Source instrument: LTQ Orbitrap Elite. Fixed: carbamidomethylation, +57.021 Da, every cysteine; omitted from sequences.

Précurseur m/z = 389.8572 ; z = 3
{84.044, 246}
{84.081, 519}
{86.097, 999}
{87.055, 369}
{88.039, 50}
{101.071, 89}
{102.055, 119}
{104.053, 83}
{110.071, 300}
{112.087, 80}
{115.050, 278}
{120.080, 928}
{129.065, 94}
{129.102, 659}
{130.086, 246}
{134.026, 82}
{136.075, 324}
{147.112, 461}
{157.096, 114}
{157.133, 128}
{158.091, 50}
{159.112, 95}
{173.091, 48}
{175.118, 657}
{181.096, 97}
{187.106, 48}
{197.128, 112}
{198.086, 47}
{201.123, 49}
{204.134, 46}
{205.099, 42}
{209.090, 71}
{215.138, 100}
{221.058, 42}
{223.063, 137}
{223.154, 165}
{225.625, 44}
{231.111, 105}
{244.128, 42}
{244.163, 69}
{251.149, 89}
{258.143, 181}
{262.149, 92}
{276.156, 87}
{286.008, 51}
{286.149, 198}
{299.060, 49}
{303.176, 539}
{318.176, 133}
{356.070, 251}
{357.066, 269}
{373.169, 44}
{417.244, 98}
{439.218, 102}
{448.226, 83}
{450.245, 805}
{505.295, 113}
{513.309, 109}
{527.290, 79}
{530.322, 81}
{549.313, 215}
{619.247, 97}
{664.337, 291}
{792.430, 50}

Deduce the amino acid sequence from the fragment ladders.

From precursor m/z 389.8572 and charge 3+, the neutral mass comes to 1166.550 Da.

Beginning at water plus a proton (19.018), read the y ions from the C-terminus:
y1 175.118: +156.100 = R
y2 303.176: +128.058 = Q
y3 450.245: +147.069 = F
y4 549.313: +99.068 = V
y5 664.337: +115.024 = D
y6 792.430: +128.093 = K
Subtracting the last y ion from MH+: 375.13 = residues not identified by this step

b ladder, starting at 1.007 for a proton, read from the N-terminus:
b(n) 115.050: +114.043 = perhaps N, or G + G
b(n) 619.247: +504.197 = residues not identified by this step

From b 115.050, y 792.430 and the neutral mass: 261.08 = a mass that would fit C(+57.02) + T, or M(+15.99) + N

These singly charged ions give only part of the sequence: [114.043][261.08]KDVFQR.

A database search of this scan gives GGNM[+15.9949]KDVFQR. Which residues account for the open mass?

GG accounts for the 114.043 gap (calc. 114.043).
NM[+15.9949] accounts for the 261.08 gap (calc. 261.078).
Total: 1166.550 Da calculated, 1166.550 Da from the precursor.

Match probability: 99%
Annotation:
- immonium Q-NH3, 84.044
- immonium K-NH3, 84.081
- a2+, 87.055
- immonium D, 88.039
- immonium Q, 101.071
- immonium M, 104.053
- immonium R-NH3, 112.087
- b2+, 115.050
- immonium F, 120.080
- y1-NH3+, 158.091
- y1+, 175.118
- y3++, 225.625
- y2-NH3+, 286.149
- y2+, 303.176
- y3+, 450.245
- y4+, 549.313
- b6+, 619.247
- y5+, 664.337
- y6+, 792.430